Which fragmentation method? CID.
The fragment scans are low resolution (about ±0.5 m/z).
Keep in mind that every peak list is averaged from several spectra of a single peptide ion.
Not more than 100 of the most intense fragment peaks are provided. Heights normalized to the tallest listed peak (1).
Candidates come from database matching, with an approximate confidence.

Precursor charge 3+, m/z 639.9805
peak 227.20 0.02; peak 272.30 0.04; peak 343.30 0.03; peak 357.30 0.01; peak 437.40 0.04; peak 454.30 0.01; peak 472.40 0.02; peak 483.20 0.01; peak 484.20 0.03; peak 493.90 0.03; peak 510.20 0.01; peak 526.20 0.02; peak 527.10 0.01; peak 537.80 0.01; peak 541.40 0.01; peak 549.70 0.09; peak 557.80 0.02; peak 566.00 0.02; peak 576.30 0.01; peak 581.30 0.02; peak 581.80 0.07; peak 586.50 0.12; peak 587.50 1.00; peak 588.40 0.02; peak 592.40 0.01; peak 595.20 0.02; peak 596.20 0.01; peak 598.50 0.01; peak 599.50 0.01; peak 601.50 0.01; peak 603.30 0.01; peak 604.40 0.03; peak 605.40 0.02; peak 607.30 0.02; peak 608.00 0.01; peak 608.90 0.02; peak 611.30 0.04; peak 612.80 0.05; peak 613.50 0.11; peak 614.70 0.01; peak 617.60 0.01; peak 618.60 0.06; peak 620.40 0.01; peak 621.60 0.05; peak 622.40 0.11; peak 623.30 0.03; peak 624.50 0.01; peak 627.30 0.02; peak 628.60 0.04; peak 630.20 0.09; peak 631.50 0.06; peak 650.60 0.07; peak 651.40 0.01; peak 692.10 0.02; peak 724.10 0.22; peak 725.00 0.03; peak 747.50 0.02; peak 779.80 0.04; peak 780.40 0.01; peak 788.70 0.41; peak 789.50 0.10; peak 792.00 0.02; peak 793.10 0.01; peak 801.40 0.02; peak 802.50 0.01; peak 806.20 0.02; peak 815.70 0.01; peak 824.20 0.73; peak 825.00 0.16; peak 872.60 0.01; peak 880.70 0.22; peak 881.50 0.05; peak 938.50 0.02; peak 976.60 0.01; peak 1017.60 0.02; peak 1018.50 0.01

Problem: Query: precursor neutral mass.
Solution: Neutral mass: 1916.920 Da; formula: (m/z − 1.00728) × 3.

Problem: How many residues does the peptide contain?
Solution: Residue count: 17.

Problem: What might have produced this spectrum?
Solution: SALAEM[+15.9949]QGQIC[+57.0215]GDRPIR
Certainty: confident

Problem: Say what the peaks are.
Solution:
272.30 b3
343.30 b4
437.40 y7 2+
472.40 b5
493.90 y8 2+
549.70 y14 3+
586.50 y10 2+
587.50 y15 3+
650.60 y11 2+
724.10 y12 2+
788.70 y13 2+
824.20 y14 2+
880.70 y15 2+

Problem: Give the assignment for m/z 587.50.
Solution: Ion y15 3+ is the peak at m/z 587.50: the last 15 residues (LAEMQGQICGDRPIR), charge 3+.

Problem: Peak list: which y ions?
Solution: y7, y8, y10, y11, y12, y13, y14 and y15.